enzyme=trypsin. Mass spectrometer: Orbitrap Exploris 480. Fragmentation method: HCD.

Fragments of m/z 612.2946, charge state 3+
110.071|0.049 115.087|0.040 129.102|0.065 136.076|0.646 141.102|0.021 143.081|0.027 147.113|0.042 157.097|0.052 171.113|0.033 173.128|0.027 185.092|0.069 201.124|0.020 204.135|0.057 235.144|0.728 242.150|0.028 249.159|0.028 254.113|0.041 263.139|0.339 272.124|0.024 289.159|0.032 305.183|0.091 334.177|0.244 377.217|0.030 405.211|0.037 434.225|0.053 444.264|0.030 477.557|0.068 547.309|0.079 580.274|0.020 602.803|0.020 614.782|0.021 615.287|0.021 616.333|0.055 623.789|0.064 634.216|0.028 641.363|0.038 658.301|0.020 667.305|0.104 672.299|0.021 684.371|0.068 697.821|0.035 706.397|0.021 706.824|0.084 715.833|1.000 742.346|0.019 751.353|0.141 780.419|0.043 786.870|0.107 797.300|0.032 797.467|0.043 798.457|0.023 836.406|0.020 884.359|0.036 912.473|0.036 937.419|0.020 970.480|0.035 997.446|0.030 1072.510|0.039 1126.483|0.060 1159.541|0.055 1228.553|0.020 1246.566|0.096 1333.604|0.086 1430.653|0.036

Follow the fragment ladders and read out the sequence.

With m/z 612.2946 and charge 3+, the precursor has a neutral mass of 1833.862 Da.

Reading from the C-terminal end, the y series starts at water plus a proton (19.018):
y1 147.113: +128.095 = K
y2 204.135: +57.022 = G
y3 305.183: +101.048 = T
y4 434.225: +129.042 = E
y5 547.309: +113.084 = L/I
y6 684.371: +137.062 = H
y8 912.473: +228.102 = a gap consistent with D + L/I, or E + V, or M + P, or N + N
y9 1072.510: +160.037 = C(+57.02)
y10 1159.541: +87.031 = S
y11 1246.566: +87.025 = S
y12 1333.604: +87.038 = S
y13 1430.653: +97.049 = P
From the final y ion to the whole peptide (MH+): 404.22 = unidentified residues

With a proton (1.007) as the starting point, the b ladder from the N-terminus reads:
b2 263.139: +262.132 = a gap consistent with V + Y
b3 334.177: +71.038 = A
b4 405.211: +71.034 = A

What the steps support is (262.132 Da)AAPSSSC[Carbamidomethyl](228.102 Da)HLETGK; they leave the rest open. Any L could be I.

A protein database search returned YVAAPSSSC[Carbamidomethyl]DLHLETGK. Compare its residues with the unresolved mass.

The gap of 262.132 is YV, calculated 262.132.
The gap of 228.102 is DL, calculated 228.111.
Whole peptide: calculated 1833.857 Da, measured 1833.862.

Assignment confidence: 99%
Explained peaks: {"715.83": "y13(2+)", "235.14": "a2", "136.08": "imm(Y)", "263.14": "b2", "334.18": "b3", "751.35": "y14(2+)", "786.87": "y15(2+)", "667.31": "y12(2+)", "1246.57": "y11", "305.18": "y3", "1333.60": "y12", "706.82": "y13-H2O(2+)", "547.31": "y5", "185.09": "int PS", "684.37": "y6", "129.10": "y1-H2O", "623.79": "y11(2+)", "204.14": "y2", "1159.54": "y10", "434.23": "y4", "157.10": "int PS-CO", "110.07": "imm(H)", "780.42": "y7-NH3", "147.11": "y1", "254.11": "int PSS-H2O", "115.09": "int AA-CO", "1072.51": "y9", "405.21": "b4", "1430.65": "y13", "912.47": "y8", "171.11": "int VA", "377.22": "a4", "634.22": "int PSSSC[Carbamidomethyl]D", "242.15": "int VAA", "143.08": "int AA", "272.12": "int PSS", "615.29": "y11-H2O(2+)+i", "614.78": "y11-H2O(2+)", "658.30": "y12-H2O(2+)", "1228.55": "y11-H2O", "580.27": "y10(2+)", "836.41": "y16(2+)", "742.35": "y14-H2O(2+)"}